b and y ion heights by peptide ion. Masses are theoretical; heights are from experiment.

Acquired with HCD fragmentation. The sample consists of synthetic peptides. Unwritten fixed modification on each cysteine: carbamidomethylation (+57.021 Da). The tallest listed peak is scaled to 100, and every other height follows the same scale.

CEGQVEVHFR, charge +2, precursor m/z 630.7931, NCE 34
175.119 31 y1
290.081 37 b2
322.187 18 y2
347.102 19 b3
393.716 2 y6²⁺
459.246 31 y3
475.161 16 b4
486.257 4 y8²⁺
558.315 34 y4
574.229 3 b5
687.357 59 y5
786.426 61 y6
914.484 13 y7
939.399 1 b8
971.506 100 y8
1086.467 2 b9
1100.548 14 y9

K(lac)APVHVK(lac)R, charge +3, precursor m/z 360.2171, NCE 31
175.119 71 y1
237.655 1 y3²⁺
272.160 16 b2
303.174 12 b5²⁺
306.185 65 y4²⁺
355.719 12 y5²⁺
369.213 3 b3
375.235 15 y2
404.245 100 y6²⁺
439.764 64 y7²⁺
468.282 7 b4
474.303 35 y3
611.362 52 y4
710.431 12 y5
807.484 3 y6
878.521 1 y7

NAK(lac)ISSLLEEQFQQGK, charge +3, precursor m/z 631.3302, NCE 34
147.113 30 y1
186.087 14 b2
204.134 34 y2
304.164 6 y5²⁺
332.193 36 y3
368.193 15 y6²⁺
386.203 100 b3
460.251 26 y4
499.287 43 b4
586.320 15 b5
607.320 63 y5
673.352 9 b6
735.378 26 y6
786.436 20 b7
864.421 50 y7
899.520 7 b8
993.464 41 y8
1106.548 13 y9

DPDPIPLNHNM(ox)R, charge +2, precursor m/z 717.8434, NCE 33
175.119 38 y1
213.087 35 b2
328.114 34 b3
425.167 34 b4
449.222 66 y7²⁺
505.764 4 y8²⁺
538.251 11 b5
554.290 17 y9²⁺
573.256 5 y4
660.330 8 y11²⁺
687.299 7 y5
800.383 5 y6
897.436 100 y7
1010.520 4 y8
1107.573 19 y9

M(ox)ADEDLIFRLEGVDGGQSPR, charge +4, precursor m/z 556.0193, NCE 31
175.119 23 y1
244.135 1 y4²⁺
272.172 9 y2
301.156 3 y6²⁺
358.670 2 y7²⁺
359.204 8 y3
408.204 5 y8²⁺
487.262 3 y4
501.236 4 y10²⁺
544.284 6 y5
554.261 1 b9²⁺
557.778 92 y11²⁺
601.305 22 y6
703.835 1 b12²⁺
716.332 62 y7
753.369 1 b13²⁺
815.401 8 y8
872.422 100 y9
1001.465 9 y10

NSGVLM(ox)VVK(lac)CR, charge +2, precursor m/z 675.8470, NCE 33
175.119 69 y1
202.082 54 b2
259.104 45 b3
358.172 19 b4
471.256 4 b5
618.292 5 b6
733.403 100 y5
816.428 41 b8
993.522 6 y7
1149.612 5 y9

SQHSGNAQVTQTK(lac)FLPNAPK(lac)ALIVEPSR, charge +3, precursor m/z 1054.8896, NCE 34
175.119 27 y1
353.157 7 b3
359.204 22 y3
488.246 13 y4
587.315 13 y5
591.348 15 y10²⁺
682.290 12 b7
700.399 8 y6
732.414 16 y13²⁺
788.956 6 y14²⁺
810.349 8 b8
884.520 18 y8
909.417 9 b9
1010.465 10 b10
1181.689 64 y10
1366.769 11 y12
1463.822 100 y13
1576.906 11 y14

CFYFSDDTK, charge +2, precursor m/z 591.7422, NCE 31
147.113 65 y1
248.160 92 y2
308.106 70 b2
363.187 38 y3
438.193 1 y7²⁺
471.170 24 b3
478.214 20 y4
565.246 53 y5
712.315 54 y6
875.378 100 y7
935.324 2 b7
1022.447 16 y8

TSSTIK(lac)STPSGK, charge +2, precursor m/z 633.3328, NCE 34
147.113 3 y1
189.087 32 b2
204.134 11 y2
276.119 3 b3
291.166 10 y3
377.167 5 b4
388.219 100 y4
388.711 4 y7²⁺
445.253 10 y8²⁺
489.267 24 y5
495.777 2 y9²⁺
539.293 1 y10²⁺
560.280 1 b11²⁺
576.299 63 y6
690.367 1 b6
776.415 93 y7
889.499 32 y8
990.547 20 y9
1077.579 27 y10
1164.611 3 y11

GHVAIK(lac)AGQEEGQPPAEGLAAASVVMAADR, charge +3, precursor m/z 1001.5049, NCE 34
175.119 21 y1
195.088 5 b2
294.156 4 b3
361.183 3 y3
365.193 11 b4
432.220 5 y4
478.277 11 b5
532.280 5 b10²⁺
563.261 4 y5
662.329 10 y6
678.393 19 b6
689.341 3 b13²⁺
749.430 14 b7
764.893 3 y16²⁺
813.419 100 y17²⁺
848.429 17 y8
919.467 23 y9
934.510 7 b9
990.504 24 y10
1061.541 30 y11
1063.553 8 b10
1174.625 7 y12
1192.596 6 b11
1231.646 19 y13
1360.689 9 y14
1377.676 33 b13
1431.726 5 y15
1528.779 19 y16
1625.832 15 y17